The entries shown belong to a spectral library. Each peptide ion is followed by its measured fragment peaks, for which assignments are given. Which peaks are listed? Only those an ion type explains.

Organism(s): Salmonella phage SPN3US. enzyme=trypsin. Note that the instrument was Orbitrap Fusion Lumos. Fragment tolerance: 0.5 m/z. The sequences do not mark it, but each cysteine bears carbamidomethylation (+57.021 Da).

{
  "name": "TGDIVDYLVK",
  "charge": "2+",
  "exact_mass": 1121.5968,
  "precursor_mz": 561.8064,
  "peak_mz": [131.15, 136.21, 147.11, 159.13, 229.21, 246.25, 256.16, 274.14, 359.22, 387.20, 486.30, 522.36, 552.84, 637.33, 719.38, 736.38, 737.38, 849.44, 964.48, 1021.47],
  "height": [170, 61, 125, 320, 53, 119, 66, 867, 328, 143, 49, 182, 147, 398, 49, 1000, 76, 341, 380, 249],
  "annotation": ["a2", "immonium Y", "y1", "b2", "y2-NH3", "y2", "b3-H2O", "b3", "y3", "b4", "b5", "y4", "p-H2O++", "y5", "y6-NH3", "y6", "y6 isotope", "y7", "y8", "y9"]
}
Confidence: 99%

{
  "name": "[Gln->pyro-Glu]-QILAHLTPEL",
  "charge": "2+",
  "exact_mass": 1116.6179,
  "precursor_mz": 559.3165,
  "peak_mz": [110.31, 132.28, 197.29, 243.21, 261.22, 338.31, 340.26, 358.24, 359.18, 380.85, 546.32, 631.39, 659.35, 732.37, 742.37, 760.38, 761.36, 958.48, 986.40],
  "height": [155, 644, 148, 229, 90, 99, 213, 743, 75, 131, 884, 157, 651, 71, 570, 1000, 64, 85, 375],
  "annotation": ["immonium H", "y1", "a2", "y2-H2O", "y2", "b3", "y3-H2O", "y3", "y3 isotope", "b7++", "b5", "a6", "b6", "a7", "b7-H2O", "b7", "b7 isotope", "a9", "b9"]
}
Confidence: 99%

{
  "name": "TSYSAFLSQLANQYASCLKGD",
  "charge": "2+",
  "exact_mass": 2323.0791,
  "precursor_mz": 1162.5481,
  "peak_mz": [120.11, 136.04, 319.15, 432.15, 492.17, 510.05, 592.21, 657.27, 679.26, 750.27, 913.32, 1155.43, 1226.43],
  "height": [530, 1000, 922, 589, 384, 426, 477, 408, 841, 730, 596, 530, 534],
  "annotation": ["immonium F", "immonium Y", "y3", "y4", "b5-H2O", "b5", "y5", "b6", "y6", "y7", "y8", "y10", "y11"]
}
Confidence: 99%